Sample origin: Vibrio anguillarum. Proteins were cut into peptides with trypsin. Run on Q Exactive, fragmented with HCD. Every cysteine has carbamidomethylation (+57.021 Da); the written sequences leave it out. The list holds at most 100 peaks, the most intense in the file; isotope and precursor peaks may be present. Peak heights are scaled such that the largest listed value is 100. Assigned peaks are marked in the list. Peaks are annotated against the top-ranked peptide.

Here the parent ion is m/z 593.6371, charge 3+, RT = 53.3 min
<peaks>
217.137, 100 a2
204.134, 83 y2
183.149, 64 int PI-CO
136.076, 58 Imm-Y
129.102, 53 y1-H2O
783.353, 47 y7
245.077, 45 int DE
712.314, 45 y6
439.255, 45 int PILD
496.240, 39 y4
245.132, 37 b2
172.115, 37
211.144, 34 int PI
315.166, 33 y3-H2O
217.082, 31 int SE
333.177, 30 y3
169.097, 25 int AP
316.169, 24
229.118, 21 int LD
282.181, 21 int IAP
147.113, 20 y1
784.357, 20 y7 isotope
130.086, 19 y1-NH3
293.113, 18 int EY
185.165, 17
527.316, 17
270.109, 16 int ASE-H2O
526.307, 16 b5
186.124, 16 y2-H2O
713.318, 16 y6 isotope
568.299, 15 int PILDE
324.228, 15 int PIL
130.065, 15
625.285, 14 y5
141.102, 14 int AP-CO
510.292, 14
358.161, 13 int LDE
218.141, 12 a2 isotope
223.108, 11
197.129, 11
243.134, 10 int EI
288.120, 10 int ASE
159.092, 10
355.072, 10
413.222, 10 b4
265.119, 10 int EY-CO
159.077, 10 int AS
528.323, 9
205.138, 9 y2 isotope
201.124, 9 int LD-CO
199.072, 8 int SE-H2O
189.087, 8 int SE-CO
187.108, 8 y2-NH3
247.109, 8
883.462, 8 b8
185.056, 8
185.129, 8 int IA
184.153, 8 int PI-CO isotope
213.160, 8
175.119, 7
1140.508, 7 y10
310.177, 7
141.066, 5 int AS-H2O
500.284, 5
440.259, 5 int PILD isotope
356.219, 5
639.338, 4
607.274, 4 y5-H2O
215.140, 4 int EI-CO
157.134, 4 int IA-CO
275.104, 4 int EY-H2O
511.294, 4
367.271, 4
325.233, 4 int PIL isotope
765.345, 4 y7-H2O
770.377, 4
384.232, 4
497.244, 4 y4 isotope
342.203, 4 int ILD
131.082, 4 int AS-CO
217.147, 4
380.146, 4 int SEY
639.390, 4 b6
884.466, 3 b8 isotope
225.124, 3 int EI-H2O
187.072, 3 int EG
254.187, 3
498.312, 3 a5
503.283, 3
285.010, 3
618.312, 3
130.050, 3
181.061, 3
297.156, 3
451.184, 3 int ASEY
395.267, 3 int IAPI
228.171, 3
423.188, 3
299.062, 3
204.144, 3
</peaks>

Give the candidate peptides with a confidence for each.
MIAPILDEIASEYEGK
P(correct): 99%

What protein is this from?
Thioredoxin (trxA, A0A191W0X7), residues 38 to 53.

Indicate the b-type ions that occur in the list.
b2, b4, b5, b6 and b8.

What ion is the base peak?
Peak m/z 217.137 -> a2: the first 2 residues (MI), charge 1+, minus CO.

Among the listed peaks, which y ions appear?
y1, y2, y3, y4, y5, y6, y7 and y10.